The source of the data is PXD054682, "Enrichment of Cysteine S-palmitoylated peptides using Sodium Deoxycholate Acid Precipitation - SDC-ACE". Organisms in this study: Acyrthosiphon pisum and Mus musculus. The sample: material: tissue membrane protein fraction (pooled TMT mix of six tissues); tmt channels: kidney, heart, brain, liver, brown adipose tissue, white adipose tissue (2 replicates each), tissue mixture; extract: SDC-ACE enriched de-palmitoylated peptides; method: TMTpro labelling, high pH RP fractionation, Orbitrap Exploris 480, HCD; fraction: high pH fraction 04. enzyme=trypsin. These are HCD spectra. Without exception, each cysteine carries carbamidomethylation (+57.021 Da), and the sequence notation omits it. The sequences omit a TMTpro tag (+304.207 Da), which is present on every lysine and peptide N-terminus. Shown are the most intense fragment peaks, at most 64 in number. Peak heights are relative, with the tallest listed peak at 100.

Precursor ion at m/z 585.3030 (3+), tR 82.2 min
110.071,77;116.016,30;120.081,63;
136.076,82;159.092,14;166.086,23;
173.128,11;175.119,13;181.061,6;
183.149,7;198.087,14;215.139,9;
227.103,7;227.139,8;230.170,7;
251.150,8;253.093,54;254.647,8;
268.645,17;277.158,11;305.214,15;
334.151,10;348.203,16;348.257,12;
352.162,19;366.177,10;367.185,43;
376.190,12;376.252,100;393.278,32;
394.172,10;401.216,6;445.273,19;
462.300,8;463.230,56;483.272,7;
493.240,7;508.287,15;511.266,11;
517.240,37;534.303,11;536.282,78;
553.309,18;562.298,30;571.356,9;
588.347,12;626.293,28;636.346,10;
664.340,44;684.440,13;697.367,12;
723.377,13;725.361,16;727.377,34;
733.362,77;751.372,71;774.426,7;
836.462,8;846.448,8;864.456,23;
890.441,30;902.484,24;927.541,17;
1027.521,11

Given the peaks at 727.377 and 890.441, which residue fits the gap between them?
Spacing 163.064 -> tyrosine (Y), residue mass 163.063.

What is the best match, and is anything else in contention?
ACQSIYPLHDVF (confident)

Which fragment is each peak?
b1 376.252, Y immonium 136.076, b2 536.282, b4-H2O 733.362, H immonium 110.071, b4 751.372, F immonium 120.081, internal PLHD 463.230, internal HD 253.093, b3 664.340, y4 517.240, y6 727.377, y7 890.441, internal PLHDV 562.298, y1 166.086, b5 864.456, internal HDV 352.162, internal PLH 348.203, a2 508.287, intact tag 305.214, a4 723.377, a1 348.257, b6 1027.521, internal YPLH 511.266, a3 636.346, internal LHD 366.177, b5-H2O 846.448, internal LH 251.150, a5 836.462